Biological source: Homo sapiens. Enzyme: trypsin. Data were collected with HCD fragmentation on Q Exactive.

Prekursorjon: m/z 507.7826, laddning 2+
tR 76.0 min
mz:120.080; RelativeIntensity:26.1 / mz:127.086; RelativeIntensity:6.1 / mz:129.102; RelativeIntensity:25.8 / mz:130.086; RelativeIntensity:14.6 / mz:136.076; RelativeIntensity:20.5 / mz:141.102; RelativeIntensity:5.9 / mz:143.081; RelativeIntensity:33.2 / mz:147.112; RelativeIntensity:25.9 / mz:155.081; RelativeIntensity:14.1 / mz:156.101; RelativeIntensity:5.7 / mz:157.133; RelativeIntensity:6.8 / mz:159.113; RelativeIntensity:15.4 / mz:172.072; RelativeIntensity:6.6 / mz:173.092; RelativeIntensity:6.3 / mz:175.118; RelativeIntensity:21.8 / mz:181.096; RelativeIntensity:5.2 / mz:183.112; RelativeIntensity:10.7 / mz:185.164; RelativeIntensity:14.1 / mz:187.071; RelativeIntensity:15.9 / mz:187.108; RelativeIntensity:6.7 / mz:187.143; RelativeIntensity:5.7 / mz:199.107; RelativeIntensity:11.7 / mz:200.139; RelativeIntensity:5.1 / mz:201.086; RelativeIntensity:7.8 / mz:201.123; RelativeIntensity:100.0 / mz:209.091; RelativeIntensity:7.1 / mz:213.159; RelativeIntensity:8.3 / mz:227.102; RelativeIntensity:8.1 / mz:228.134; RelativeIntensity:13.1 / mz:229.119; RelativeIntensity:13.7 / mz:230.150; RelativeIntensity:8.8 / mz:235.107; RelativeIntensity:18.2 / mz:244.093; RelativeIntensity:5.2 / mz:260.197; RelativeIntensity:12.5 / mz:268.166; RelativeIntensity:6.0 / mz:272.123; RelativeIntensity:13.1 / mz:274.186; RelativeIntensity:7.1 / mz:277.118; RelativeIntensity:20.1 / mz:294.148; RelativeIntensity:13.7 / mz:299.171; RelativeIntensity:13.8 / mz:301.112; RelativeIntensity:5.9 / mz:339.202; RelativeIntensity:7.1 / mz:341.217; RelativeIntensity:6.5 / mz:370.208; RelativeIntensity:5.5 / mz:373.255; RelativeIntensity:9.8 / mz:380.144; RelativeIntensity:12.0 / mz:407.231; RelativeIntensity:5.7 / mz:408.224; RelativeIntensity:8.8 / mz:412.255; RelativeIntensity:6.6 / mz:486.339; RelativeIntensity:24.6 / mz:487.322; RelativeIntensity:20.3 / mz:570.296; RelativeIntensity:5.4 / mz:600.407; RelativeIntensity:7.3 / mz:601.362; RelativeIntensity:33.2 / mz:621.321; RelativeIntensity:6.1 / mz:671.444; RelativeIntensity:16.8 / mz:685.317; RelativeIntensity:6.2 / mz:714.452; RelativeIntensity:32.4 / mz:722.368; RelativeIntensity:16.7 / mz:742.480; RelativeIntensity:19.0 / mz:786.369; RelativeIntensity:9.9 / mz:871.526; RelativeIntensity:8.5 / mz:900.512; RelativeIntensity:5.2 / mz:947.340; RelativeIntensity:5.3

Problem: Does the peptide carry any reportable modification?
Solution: No, nothing to report.

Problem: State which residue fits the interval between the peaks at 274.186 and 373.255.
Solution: The distance between the peaks is 99.069, which fits the residue mass of valine (V), 99.068.

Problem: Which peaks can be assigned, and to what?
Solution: 175.118 y(1); 274.186 y(2); 373.255 y(3); 486.339 y(4); 601.362 y(5); 714.452 y(6); 900.512 y(8); 172.072 b(3); 301.112 b(4)

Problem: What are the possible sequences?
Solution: GGGELDLVVR
Assignment confidence: 99%
Likely also present: AAEAAINILK, charge 2, m/z 507.30; its peaks: 143.081 b(2); 147.112 y(1); 260.197 y(2); 272.123 b(3); 487.322 y(4); 600.407 y(5); 671.444 y(6); 742.480 y(7); 871.526 y(8)